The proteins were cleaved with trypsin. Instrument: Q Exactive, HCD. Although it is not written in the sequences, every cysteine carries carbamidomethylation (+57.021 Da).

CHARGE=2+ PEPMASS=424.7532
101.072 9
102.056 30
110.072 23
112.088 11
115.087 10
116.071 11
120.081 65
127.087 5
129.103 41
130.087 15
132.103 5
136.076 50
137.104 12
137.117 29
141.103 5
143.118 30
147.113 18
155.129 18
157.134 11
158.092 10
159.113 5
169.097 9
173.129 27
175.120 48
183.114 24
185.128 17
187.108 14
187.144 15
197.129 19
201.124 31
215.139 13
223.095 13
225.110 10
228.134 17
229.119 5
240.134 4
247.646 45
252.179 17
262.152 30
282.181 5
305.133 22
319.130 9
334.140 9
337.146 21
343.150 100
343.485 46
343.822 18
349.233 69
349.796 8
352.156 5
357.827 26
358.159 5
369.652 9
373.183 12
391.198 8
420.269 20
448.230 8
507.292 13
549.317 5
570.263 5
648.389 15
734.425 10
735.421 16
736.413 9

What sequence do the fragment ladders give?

Since the precursor at m/z 424.7532 has charge 2+, its neutral mass is 847.492 Da.

y ladder as read from the C-terminus, with water plus a proton (19.018) as the base:
y1 155.129: +136.111 = K(+8.01)
y2 252.179: +97.050 = P
y3 349.233: +97.054 = P
y4 420.269: +71.036 = A
y5 549.317: +129.048 = E
y6 648.389: +99.072 = V
y7 735.421: +87.032 = S
From the final y ion to the whole peptide (MH+): 113.08 = L/I

Assigned peptide LSVEAPPK[Label:13C(6)15N(2)], theoretical mass 847.489 Da. Note that the steps do not separate L from I.

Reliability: confident, 99%
Ion assignments: 102.056 -> immonium E, 137.117 -> y1-H2O, 155.129 -> y1, 173.129 -> a2, 183.114 -> b2-H2O, 201.124 -> b2, 252.179 -> y2, 282.181 -> b3-H2O, 349.233 -> y3, 420.269 -> y4, 549.317 -> y5, 648.389 -> y6, 735.421 -> y7